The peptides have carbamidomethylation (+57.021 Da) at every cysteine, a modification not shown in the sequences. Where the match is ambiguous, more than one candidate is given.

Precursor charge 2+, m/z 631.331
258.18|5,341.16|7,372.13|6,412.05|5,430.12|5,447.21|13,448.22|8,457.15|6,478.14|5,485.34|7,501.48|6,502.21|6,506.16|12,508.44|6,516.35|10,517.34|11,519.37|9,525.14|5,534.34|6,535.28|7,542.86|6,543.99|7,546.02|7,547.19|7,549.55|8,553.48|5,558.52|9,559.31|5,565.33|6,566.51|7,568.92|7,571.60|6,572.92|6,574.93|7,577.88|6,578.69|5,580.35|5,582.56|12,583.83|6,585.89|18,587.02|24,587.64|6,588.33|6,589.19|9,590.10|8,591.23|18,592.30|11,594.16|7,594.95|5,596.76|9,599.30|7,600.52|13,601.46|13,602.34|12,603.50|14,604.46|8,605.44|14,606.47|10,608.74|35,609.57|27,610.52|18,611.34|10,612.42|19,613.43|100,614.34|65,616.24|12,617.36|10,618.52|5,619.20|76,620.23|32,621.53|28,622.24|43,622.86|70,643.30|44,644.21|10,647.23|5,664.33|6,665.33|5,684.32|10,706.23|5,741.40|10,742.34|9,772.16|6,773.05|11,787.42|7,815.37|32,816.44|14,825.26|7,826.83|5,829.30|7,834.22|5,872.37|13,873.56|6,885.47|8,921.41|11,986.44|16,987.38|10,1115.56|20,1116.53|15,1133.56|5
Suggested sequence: GYREIPVGNEK
Conf.: 99%
Modifications: none; Elemental formula: C55H88N16O18; Backbone bonds with an ion: 7 of 10; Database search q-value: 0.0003; Observed mass: 1260.647 Da; Residues the ladder does not order: G1-R3, P6-V7
Explained peaks:
mz,ion
447.21,y(4)
643.30,y(6)
885.47,y(8)
506.16,b(4)
619.20,b(5)
815.37,b(7)
872.37,b(8)
986.44,b(9)
1115.56,b(10)
258.18,y(2)-H2O
372.13,y(3)-H2O
430.12,y(4)-NH3
478.14,a(4)
591.23,a(5)
787.42,a(7)
622.24,p-H2O^2
620.23,b(5) M+1
644.21,y(6) M+1
816.44,b(7) M+1
873.56,b(8) M+1
987.38,b(9) M+1
1116.53,b(10) M+1

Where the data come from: Species: Mus musculus. Conditions of this sample: material: pulmonary artery smooth muscle cells; treatment: hypoxia. The peptides come from proteins digested with trypsin. These spectra were measured on Orbitrap Fusion ETD. Fragment m/z values are accurate only to about 0.5.